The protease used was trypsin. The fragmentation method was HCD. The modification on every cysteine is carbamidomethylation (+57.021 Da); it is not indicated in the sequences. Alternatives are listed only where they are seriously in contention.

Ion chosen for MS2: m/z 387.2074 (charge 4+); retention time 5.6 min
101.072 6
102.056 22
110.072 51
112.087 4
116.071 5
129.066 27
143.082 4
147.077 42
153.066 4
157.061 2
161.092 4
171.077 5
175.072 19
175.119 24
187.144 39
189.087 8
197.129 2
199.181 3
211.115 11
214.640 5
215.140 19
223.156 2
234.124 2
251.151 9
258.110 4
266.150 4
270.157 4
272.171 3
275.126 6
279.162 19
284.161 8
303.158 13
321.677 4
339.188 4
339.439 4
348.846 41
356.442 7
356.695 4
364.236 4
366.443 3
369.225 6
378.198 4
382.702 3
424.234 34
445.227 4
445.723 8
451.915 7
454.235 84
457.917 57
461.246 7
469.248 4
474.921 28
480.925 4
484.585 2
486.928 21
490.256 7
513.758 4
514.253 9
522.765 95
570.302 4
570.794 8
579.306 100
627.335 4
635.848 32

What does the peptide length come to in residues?
The peptide has 13 residues.

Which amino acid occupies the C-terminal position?
The residue is arginine (R).

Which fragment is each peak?
| m/z | ion |
|---|---|
| 101.072 | imm. Q |
| 110.072 | imm. H |
| 112.087 | imm. R-NH3 |
| 147.077 | a2 |
| 157.061 | b2-H2O |
| 161.092 | int. ST-CO |
| 171.077 | int. ST-H2O |
| 175.072 | b2 |
| 175.119 | y1 |
| 187.144 | int. TL-CO |
| 189.087 | int. ST |
| 197.129 | int. TL-H2O |
| 215.140 | int. TL |
| 223.156 | int. LH-CO |
| 251.151 | int. LH |
| 258.110 | b3-H2O |
| 275.126 | int. HH |
| 303.158 | y7+++ |
| 321.677 | y5++ |
| 348.846 | y8+++ |
| 364.236 | int. LLH |
| 382.702 | precursor-H2O++++ |
| 424.234 | y10+++ |
| 445.227 | y7-H2O++ |
| 445.723 | y7-NH3++ |
| 454.235 | y7++ |
| 457.917 | y11+++ |
| 486.928 | y12+++ |
| 513.758 | y8-H2O++ |
| 514.253 | y8-NH3++ |
| 522.765 | y8++ |
| 570.302 | y9-H2O++ |
| 570.794 | y9-NH3++ |
| 579.306 | y9++ |
| 627.335 | y10-NH3++ |
| 635.848 | y10++ |

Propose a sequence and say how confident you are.
SSTLLHHQSSHRR - 99%

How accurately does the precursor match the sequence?
The m/z calculates to 387.2053, so the error is +5.5 ppm.

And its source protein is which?
Zinc finger protein 417 (ZNF417, Q8TAU3), residues 560 to 572 (other genes whose proteins hold it: 1).